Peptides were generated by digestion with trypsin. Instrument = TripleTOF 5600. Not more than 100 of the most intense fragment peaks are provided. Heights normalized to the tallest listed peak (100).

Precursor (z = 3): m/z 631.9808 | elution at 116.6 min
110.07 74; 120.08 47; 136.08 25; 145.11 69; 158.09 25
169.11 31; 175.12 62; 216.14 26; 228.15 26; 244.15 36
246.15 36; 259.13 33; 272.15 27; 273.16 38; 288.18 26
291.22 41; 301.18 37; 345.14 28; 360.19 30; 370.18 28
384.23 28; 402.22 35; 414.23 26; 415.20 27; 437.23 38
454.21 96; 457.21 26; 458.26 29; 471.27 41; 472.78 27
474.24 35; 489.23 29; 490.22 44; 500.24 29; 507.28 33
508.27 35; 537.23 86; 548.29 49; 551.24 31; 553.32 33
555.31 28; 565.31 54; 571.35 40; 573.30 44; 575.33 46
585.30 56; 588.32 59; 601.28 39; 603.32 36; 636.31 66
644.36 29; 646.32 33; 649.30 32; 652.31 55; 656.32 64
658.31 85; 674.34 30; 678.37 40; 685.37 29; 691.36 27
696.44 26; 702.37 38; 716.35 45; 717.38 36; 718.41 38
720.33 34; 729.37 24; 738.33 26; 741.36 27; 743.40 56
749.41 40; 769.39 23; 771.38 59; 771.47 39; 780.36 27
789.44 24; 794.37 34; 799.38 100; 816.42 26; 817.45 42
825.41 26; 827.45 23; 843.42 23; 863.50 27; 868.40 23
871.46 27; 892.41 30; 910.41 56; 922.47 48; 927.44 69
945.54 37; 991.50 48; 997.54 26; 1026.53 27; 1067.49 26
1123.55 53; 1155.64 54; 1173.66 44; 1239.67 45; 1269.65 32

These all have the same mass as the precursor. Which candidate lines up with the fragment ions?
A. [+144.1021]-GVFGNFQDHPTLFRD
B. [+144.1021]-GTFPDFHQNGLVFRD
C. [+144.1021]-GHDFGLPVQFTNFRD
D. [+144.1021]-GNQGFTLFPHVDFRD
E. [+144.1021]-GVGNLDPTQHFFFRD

Option C. Looking at matched b and y ions, we get 1 for A, 2 for B, 10 for C, 2 for D and 3 for E.

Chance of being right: 99%
Ions assigned: 110.07 = Imm-H | 120.08 = Imm-F | 145.11 = tag ion | 454.21 = b3 | 548.29 = b9^2 | 573.30 = int(PVQFT) | 601.28 = b4 | 652.31 = y5 | 658.31 = b5 | 729.37 = b12^2 | 743.40 = a6 | 769.39 = y13-H2O^2 | 771.38 = b6 | 799.38 = y6 | 910.41 = y7-NH3 | 927.44 = y7 | 1123.55 = y9